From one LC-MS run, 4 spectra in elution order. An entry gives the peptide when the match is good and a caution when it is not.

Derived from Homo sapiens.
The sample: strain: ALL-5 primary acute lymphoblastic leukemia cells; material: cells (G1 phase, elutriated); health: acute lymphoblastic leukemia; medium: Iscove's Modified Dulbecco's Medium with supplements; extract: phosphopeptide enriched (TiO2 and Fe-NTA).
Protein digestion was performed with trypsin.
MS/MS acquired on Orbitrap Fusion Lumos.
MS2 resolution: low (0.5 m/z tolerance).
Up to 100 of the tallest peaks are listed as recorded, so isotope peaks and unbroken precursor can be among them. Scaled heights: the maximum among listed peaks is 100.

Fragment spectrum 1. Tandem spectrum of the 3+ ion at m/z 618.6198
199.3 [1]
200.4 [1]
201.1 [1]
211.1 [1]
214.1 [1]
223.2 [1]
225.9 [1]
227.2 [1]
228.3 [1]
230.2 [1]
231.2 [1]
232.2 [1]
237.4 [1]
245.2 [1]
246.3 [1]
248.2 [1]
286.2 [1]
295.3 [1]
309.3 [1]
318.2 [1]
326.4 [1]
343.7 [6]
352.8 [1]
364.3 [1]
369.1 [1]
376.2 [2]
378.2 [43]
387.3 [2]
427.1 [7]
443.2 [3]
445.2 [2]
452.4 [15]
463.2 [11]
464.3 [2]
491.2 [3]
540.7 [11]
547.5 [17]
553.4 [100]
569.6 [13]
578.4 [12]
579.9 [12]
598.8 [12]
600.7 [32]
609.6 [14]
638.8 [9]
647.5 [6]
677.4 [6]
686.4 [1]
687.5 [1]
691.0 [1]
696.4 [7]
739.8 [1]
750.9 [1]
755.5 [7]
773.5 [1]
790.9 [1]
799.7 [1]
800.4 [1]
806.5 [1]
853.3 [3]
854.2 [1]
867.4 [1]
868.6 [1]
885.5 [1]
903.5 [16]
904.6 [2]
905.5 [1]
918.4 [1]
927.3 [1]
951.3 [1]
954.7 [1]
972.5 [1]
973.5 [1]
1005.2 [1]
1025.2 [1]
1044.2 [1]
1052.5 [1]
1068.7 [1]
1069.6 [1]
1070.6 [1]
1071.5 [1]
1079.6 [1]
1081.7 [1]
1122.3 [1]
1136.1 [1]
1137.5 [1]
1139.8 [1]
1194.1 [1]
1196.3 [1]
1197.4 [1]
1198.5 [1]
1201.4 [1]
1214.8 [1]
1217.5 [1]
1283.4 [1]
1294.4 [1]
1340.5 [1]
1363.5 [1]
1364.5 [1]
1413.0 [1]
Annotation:
376.2,y1 +K[+229.1629]
463.2,y2 +S
578.4,y3 +D
677.4,y4 +V
903.5,y6 +PE
452.4,y6(2+)
553.4,b2 +[+229.1629]-S[+79.9663]R
638.8,b9(2+)
696.4,b10(2+) +D
443.2,y6-H2O(2+)
598.8,y9-H2O(2+)
343.7,b5-H3PO4(2+)
853.3,b6-H3PO4
427.1,b6-H3PO4(2+)
540.7,b8-H3PO4(2+)
647.5,b10-H3PO4(2+)
464.3,y2 isotope
854.2,b6-H3PO4 isotope
904.6,y6 isotope
Likeliest peptide: [+229.1629]-S[+79.9663]RSGSS[+79.9663]PEVDSK[+229.1629]
Match probability: 0.40
Could also be: [+229.1629]-SRS[+79.9663]GSS[+79.9663]PEVDSK[+229.1629], 0.40; [+229.1629]-SRSGS[+79.9663]S[+79.9663]PEVDSK[+229.1629], 0.20
Localization is not certain.
Neutral mass: 1852.838 Da

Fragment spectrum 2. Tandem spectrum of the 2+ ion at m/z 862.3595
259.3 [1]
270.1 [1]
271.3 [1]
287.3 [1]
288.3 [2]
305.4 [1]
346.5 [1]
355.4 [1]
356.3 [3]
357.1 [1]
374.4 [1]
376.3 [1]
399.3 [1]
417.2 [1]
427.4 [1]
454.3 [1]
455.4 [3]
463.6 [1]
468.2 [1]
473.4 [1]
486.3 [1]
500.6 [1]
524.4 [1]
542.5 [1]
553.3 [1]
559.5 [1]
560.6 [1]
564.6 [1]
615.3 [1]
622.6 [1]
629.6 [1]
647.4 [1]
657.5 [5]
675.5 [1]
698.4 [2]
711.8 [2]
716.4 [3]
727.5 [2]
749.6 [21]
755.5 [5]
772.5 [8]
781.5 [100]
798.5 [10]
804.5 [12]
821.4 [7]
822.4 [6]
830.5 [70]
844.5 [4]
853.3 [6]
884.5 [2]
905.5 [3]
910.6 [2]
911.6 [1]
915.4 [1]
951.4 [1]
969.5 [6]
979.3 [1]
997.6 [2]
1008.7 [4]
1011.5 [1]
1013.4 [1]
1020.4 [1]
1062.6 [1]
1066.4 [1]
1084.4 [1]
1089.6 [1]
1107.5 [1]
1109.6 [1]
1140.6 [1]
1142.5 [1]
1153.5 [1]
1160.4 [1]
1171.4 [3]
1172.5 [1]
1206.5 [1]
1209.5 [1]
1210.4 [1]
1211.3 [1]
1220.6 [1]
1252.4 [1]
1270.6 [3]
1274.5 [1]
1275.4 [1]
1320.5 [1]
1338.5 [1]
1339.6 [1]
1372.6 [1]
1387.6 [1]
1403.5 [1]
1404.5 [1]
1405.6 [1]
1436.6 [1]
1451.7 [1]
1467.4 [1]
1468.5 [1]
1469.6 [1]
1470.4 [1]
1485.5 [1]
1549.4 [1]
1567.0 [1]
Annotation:
969.5,y7
1171.4,y9 +SD
1270.6,y10 +V
755.5,b5
356.3,b2-H3PO4
455.4,b3-H3PO4
657.5,b5-H3PO4
1062.6,b8-H3PO4
1451.7,b11-H3PO4
853.3,precursor-H2O(2+)
1172.5,y9 isotope
Likeliest peptide: [+229.1629]-GS[+79.9663]VSDEEM[+15.9949]M[+15.9949]ELR
Match probability: 0.90
Precursor mass error: -0.0 ppm
Neutral mass: 1722.704 Da

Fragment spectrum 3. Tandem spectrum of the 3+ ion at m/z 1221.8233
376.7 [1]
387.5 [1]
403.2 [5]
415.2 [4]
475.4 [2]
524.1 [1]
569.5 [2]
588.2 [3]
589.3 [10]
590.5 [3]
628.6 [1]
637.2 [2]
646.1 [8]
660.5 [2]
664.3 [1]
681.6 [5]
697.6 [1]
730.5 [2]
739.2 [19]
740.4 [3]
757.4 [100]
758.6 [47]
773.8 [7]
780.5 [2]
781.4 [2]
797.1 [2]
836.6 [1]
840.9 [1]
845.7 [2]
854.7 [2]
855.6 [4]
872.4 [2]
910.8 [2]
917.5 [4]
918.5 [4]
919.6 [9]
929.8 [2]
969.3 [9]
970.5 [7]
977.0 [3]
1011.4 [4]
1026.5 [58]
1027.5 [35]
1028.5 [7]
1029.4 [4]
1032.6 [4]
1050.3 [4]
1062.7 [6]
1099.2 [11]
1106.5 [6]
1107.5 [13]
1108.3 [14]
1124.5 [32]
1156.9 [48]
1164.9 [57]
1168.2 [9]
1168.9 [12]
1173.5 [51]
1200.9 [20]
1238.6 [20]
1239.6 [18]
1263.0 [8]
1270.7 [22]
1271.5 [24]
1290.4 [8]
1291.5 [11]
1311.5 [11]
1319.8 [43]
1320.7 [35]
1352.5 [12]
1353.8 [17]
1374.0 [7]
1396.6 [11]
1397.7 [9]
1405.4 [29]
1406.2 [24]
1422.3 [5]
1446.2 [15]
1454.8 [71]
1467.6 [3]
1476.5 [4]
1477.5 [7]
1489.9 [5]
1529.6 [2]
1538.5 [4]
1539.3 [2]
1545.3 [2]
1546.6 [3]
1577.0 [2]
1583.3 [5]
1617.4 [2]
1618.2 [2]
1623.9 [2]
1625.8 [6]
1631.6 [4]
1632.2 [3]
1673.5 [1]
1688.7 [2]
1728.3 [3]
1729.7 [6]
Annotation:
403.2,y5
589.3,y6 +W
757.4,y8 +PA
872.4,y9 +D
969.3,y10 +P
1026.5,y11 +G
1238.6,y13 +PD
1352.5,y14 +N
1467.6,y15 +D
1374.0,y25(2+)
415.2,b2 +[+229.1629]-GQ
780.5,b6
917.5,b7 +H
1290.4,b10 +EED
646.1,b10(2+)
1476.5,b12 +AD
1099.2,b17(2+)
1156.9,b18(2+) +D
1319.8,b21(2+) +NPD
1396.6,b23(2+) +GP
1124.5,y12-NH3
919.6,b15-H3PO4(2+)
1050.3,b17-H3PO4(2+)
1107.5,b18-H3PO4(2+)
1164.9,b19-H3PO4(2+)
1270.7,b21-H3PO4(2+)
1405.4,b24-H3PO4(2+)
739.2,b12(2+) or y8-H2O
590.5,y6 isotope
758.6,y8 isotope
970.5,y10 isotope
1027.5,y11 isotope
1239.6,y13 isotope
Likeliest peptide: [+229.1629]-GQPGPNHEEDADS[+79.9663]YENM[+15.9949]DNPDGPDPAWGGGGR
Match probability: 0.98
Precursor mass error: +0.0 ppm
Neutral mass: 3662.448 Da

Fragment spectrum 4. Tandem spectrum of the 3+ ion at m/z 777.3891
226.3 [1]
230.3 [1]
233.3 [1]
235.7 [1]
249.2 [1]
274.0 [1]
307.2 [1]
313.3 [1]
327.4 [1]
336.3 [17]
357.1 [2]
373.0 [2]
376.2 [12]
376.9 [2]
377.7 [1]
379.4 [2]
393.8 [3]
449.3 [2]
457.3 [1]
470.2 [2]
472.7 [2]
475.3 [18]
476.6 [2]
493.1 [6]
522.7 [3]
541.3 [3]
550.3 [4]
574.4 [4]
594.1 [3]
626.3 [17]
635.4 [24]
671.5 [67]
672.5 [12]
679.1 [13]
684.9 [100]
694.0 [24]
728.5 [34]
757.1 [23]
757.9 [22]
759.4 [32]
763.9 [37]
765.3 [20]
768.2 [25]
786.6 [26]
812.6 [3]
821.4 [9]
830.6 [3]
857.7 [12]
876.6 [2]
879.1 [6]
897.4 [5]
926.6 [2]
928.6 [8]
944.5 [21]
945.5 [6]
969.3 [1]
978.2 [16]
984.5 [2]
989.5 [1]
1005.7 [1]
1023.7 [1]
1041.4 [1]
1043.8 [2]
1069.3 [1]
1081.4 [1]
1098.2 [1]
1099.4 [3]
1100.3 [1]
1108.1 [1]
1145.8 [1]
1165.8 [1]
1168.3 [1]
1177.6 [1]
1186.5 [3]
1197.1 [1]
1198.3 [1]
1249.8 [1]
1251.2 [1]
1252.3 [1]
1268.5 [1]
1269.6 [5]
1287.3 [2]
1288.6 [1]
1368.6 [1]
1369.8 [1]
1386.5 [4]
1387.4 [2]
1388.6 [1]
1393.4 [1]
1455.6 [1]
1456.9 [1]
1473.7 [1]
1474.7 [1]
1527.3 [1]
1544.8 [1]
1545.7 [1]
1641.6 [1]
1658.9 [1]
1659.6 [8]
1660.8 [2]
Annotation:
376.2,y1 +K[+229.1629]
475.3,y2 +V
574.4,y3 +V
671.5,y4 +P
336.3,y4(2+)
786.6,y5 +D
393.8,y5(2+)
857.7,y6 +A
944.5,y7 +S
472.7,y7(2+)
1043.8,y8 +V
897.4,b6
449.3,b6(2+)
984.5,b7 +S
1099.4,b8 +D
550.3,b8(2+)
1186.5,b9 +S
1386.5,b11 +TV
694.0,b11(2+)
1659.6,b14 +SAD
928.6,b16(2+) +PV
978.2,b17(2+) +V
1269.6,b10-H2O
635.4,b10-H2O(2+)
684.9,b11-H2O(2+)
728.5,b12-H2O(2+)
763.9,b13-H2O(2+)
821.4,b14-H2O(2+)
765.3,y13-H2O(2+) or y13-NH3(2+)
672.5,y4 isotope
945.5,y7 isotope
1100.3,b8 isotope
1387.4,b11 isotope
Likeliest peptide: [+229.1629]-TS[+79.9663]NGDLSDSTVSADPVVK[+229.1629]
Match probability: 0.80
Could also be: [+229.1629]-T[+79.9663]SNGDLSDSTVSADPVVK[+229.1629], 0.15
Localization is not certain.
Neutral mass: 2329.145 Da